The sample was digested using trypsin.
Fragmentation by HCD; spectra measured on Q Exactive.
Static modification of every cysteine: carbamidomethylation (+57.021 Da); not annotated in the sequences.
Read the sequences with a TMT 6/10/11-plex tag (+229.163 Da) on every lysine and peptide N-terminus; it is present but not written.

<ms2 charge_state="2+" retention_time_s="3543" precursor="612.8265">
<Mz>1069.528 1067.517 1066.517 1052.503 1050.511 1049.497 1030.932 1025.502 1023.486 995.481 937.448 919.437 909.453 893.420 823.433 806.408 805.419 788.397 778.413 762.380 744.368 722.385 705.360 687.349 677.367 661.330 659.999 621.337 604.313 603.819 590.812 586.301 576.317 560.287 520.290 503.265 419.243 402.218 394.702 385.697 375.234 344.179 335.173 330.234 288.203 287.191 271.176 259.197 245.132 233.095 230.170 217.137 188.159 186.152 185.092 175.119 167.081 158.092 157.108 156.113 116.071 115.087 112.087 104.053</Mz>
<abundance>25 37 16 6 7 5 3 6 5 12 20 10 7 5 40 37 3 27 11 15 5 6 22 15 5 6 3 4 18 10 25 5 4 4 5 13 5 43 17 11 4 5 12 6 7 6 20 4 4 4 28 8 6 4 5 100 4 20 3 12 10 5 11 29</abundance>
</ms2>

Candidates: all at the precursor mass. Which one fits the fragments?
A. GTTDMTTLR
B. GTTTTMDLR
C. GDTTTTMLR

C: GDTTTTMLR. Matched ions (b and y): 6 for A, 4 for B and 14 for C.

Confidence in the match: 99%
Annotation: 175.119 [y1 +R], 288.203 [y2 +L], 419.243 [y3 +M], 520.290 [y4 +T], 621.337 [y5 +T], 722.385 [y6 +T], 823.433 [y7 +T], 287.191 [b1 +G], 402.218 [b2 +D], 503.265 [b3 +T], 604.313 [b4 +T], 705.360 [b5 +T], 806.408 [b6 +T], 937.448 [b7 +M], 157.108 [y1-H2O], 158.092 [y1-NH3], 271.176 [y2-NH3], 805.419 [y7-H2O], 586.301 [b4-H2O], 687.349 [b5-H2O], 788.397 [b6-H2O], 919.437 [b7-H2O], 259.197 [a1], 576.317 [a4], 677.367 [a5], 778.413 [a6], 909.453 [a7], 603.819 [prec-H2O²⁺], 217.137 [internal-ML-CO], 233.095 [internal-TM], 245.132 [internal-ML], 104.053 [imm(M)], 112.087 [imm(R-NH3)], 230.170 [tag ion]